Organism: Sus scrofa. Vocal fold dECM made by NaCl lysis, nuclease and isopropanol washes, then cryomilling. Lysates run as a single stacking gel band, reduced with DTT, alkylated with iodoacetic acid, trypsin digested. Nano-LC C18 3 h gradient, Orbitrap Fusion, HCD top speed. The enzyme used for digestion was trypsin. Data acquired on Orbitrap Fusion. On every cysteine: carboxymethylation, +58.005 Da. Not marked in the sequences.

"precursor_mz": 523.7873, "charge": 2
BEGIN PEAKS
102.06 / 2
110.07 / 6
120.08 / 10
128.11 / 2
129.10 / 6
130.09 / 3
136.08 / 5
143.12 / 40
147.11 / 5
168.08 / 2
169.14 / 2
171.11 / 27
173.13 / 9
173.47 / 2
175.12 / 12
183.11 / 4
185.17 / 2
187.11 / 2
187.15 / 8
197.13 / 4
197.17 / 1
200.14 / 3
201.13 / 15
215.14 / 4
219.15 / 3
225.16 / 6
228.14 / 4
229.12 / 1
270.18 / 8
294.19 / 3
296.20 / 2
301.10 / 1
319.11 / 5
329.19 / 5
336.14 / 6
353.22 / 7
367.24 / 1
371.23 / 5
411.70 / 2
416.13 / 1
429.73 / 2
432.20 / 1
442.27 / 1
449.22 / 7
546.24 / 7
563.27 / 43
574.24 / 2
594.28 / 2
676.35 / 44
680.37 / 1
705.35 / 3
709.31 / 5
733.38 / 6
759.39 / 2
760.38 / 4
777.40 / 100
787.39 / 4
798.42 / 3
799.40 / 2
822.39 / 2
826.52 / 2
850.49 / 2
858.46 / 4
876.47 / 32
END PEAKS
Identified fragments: {"175.12": "y1 +R", "336.14": "y2 +C", "449.22": "y3 +I", "563.27": "y4 +N", "676.35": "y5 +I", "777.40": "y6 +T", "876.47": "y7 +V", "171.11": "b2 +GL", "270.18": "b3 +V", "371.23": "b4 +T", "319.11": "y2-NH3", "432.20": "y3-NH3", "546.24": "y4-NH3", "759.39": "y6-H2O", "760.38": "y6-NH3", "858.46": "y7-H2O", "429.73": "y7-H2O++", "353.22": "b4-H2O", "143.12": "a2", "173.13": "VT-CO internal", "183.11": "VT-H2O internal", "187.15": "TI-CO internal", "197.13": "TI-H2O internal", "200.14": "IN-CO internal", "201.13": "VT internal", "215.14": "TI internal", "228.14": "IN internal", "329.19": "TIN internal", "442.27": "TINI internal"}
Candidate: GLVTINICR
Match probability: 99%
Molecular formula: C44H79N13O14S
Theoretical neutral mass: 1045.5590 Da
Bond coverage: 7 of 8
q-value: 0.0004
Order not shown by the fragments: G1-L2